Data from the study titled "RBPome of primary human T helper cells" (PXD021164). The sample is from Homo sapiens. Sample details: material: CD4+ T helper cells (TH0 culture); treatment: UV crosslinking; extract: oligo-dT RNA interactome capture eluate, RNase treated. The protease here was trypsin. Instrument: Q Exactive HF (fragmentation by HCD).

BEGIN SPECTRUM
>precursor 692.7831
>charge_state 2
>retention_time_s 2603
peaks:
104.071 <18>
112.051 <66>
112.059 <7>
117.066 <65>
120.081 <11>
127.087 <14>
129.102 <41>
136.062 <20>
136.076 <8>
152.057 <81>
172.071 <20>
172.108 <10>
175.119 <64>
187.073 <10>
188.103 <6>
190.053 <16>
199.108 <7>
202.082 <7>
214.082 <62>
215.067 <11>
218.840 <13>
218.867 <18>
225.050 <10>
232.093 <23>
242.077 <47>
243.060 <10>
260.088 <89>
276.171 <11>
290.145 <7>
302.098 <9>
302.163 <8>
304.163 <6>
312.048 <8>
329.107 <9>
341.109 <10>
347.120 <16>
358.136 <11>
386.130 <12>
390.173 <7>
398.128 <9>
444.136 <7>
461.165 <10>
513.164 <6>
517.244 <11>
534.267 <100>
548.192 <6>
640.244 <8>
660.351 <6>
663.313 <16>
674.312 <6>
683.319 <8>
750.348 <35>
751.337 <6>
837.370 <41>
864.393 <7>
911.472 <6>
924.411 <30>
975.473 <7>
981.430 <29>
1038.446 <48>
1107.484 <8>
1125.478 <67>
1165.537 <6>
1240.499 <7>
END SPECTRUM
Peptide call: [Carbamidomethyl]-SDSGGSSSEPFDR, probability 75% / SD[Carbamidomethyl]SGGSSSEPFDR, probability 10%
Protein: Protein PRRC2A (PRRC2A, P48634)
Position in protein: 759-771
Protein's organism: Homo sapiens
Neutral mass: 1383.552 Da
Peak labels for the leading candidate: {"y_4+": 534.27, "b_2+": 260.09, "y_11+": 1125.48, "a_1+": 117.07, "y_1+": 175.12, "y_10+": 1038.45, "b_2-H2O+": 242.08, "y_7+": 837.37, "y_6+": 750.35, "y_8+": 924.41, "y_9+": 981.43, "a_2+": 232.09, "y_5+": 663.31, "b_3+": 347.12, "b_4-H2O+": 386.13, "Imm-F": 120.08, "y_4-NH3+": 517.24, "b_5+": 461.17, "b_3-H2O+": 329.11, "y_11-H2O+": 1107.48, "internal-SGG": 202.08, "y_2+": 290.15, "y_12+": 1240.50, "b_6+": 548.19}